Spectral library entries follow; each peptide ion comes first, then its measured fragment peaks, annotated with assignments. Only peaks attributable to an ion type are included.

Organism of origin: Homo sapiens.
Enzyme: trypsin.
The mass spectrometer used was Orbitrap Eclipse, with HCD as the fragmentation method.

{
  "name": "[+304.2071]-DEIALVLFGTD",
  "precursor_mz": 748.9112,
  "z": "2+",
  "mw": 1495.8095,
  "peaks": [[120.081, 20, "imm. F"], [159.076, 5, "int(GT)"], [217.082, 11, "y2-H2O"], [235.092, 11, "y2"], [274.103, 16, "y3-H2O"], [420.240, 10, "b1"], [421.172, 7, "y4-H2O"], [549.284, 21, "b2"], [634.370, 5, "a3"], [662.368, 36, "b3"], [733.405, 100, "b4"], [846.488, 71, "b5"], [917.563, 6, "a6"], [945.558, 27, "b6"], [1058.642, 12, "b7"]]
}
Assignment confidence: 99%